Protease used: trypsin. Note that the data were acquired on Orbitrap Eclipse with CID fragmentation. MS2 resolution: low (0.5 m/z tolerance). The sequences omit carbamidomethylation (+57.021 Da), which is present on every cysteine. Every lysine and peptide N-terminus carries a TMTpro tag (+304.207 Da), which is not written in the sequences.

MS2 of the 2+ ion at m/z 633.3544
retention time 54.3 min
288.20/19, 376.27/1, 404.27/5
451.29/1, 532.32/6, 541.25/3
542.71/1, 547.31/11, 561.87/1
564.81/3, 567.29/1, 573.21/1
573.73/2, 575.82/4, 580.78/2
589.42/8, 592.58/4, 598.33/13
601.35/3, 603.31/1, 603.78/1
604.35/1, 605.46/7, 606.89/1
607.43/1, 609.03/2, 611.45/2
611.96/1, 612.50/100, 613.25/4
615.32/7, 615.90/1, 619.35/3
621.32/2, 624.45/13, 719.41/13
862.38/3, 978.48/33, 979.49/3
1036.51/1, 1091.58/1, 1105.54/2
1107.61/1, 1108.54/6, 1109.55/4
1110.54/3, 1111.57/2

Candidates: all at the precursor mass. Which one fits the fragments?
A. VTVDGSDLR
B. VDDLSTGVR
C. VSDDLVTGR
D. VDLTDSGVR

(A)
Matches (b and y ions) = 8 for A, 3 for B, 3 for C and 3 for D.

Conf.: 0.98
Matched peaks:
288.20  y2
547.31  y5
862.38  y8
404.27  b1
719.41  b4
978.48  b7
1091.58  b8
624.45  precursor-H2O++
979.49  b7 iso1